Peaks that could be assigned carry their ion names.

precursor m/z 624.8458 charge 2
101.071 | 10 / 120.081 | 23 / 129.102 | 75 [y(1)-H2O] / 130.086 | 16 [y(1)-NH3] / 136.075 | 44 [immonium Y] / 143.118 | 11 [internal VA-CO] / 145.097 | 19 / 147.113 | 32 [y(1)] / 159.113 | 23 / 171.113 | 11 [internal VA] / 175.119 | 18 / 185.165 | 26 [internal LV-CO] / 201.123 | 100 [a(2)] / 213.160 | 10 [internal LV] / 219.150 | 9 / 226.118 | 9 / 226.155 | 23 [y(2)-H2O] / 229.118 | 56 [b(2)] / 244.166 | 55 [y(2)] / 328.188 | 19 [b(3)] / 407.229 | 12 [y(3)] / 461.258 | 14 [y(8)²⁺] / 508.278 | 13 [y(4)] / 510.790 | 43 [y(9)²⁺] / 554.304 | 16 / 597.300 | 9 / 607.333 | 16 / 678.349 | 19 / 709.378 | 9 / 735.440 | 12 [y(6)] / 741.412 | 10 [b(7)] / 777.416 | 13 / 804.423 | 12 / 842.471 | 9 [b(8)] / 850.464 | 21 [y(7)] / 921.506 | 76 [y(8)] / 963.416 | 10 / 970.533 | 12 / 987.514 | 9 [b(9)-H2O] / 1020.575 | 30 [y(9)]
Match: DLVADKVTYPK
Est. probability: 99%
Formula: C57H93N13O18
Theoretical neutral mass: 1247.6762 Da
Mass error: +0.7 ppm
Intensity explained: 76%
Bonds covered: 8 of 10
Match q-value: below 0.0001
Protein: Geranylgeranyl diphosphate synthase (KIW84_042780, A0A9D4XGF5)
Location: 313-323
Taxon: Pisum sativum
Stretches of unproven order: D1-L2, K6-V7

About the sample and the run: Taxonomy: Lathyrus oleraceus. Sample details: material: chloroplast membrane fraction; extract: sucrose gradient membrane fraction, in-gel tryptic digest. For digestion, trypsin was used. MS/MS acquired on Orbitrap Eclipse.